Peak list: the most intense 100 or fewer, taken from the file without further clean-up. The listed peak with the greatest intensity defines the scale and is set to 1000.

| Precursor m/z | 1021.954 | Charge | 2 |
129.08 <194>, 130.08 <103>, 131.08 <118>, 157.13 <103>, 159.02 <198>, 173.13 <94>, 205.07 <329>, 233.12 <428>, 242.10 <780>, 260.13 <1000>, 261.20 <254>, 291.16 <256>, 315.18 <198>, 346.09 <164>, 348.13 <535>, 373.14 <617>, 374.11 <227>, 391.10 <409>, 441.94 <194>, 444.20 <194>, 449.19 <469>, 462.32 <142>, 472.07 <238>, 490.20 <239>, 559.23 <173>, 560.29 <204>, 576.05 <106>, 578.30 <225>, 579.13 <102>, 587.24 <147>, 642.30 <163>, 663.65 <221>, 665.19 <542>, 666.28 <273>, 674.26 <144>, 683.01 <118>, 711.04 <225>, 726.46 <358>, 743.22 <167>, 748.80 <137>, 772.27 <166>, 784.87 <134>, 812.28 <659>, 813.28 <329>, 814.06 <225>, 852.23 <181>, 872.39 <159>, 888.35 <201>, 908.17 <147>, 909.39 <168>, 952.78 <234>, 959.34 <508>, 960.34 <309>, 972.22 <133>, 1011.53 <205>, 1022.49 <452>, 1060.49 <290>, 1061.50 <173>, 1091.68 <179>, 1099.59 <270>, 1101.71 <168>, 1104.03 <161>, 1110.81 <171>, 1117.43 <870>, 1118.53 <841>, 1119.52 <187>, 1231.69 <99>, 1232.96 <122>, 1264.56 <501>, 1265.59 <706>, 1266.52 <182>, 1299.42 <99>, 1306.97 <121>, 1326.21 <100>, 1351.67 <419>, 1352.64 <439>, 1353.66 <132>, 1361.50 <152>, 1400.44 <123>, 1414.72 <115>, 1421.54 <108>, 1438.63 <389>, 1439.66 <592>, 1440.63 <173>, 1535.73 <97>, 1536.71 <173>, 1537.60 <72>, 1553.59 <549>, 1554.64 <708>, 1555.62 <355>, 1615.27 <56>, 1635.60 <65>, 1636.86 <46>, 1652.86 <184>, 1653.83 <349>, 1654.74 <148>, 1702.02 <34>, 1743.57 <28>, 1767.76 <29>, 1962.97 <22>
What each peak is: y3 +SGK (291.16), y4 +G (348.13), y5 +T (449.19), y6 +E (578.30), y7 +S (665.19), y8 +F (812.28), y9 +F (959.34), y10 +T (1060.49), y11 +G (1117.43), y11 2+ (559.23), y12 +F (1264.56), y13 +S (1351.67), y14 +S (1438.63), y15 +D (1553.59), b2 +SA (159.02), b3 +T (260.13), b4 +M (391.10), b5 +V (490.20), y1-H2O (129.08), y6-H2O (560.29), y14-NH3 (1421.54), y16-NH3 (1635.60), b3-H2O (242.10), b4-H2O (373.14), b5-H2O (472.07), b6-H2O (587.24), b7-H2O (674.26), a2 (131.08), y6 isotope (579.13), y7 isotope (666.28), y8 isotope (813.28), y9 isotope (960.34), y10 isotope (1061.50), y13 isotope (1352.64)
Matches: {"SATMVDSSFGTFFSETGSGK": "99%"}
Mods: none | Formula: C88H131N21O33S | Cleavages seen: 16 of 19 | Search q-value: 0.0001 | Observed mass: 2041.893 Da

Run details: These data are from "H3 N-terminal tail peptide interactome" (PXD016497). Sample origin: Xenopus laevis. Sample details: material: egg extract; extract: biotinylated H3.3 N-terminal tail peptide pull-down, streptavidin beads. Cleaved with trypsin. Fragmentation was carried out by HCD, with Orbitrap Fusion as the instrument. Low-resolution MS/MS; allow 0.5 m/z on fragment masses.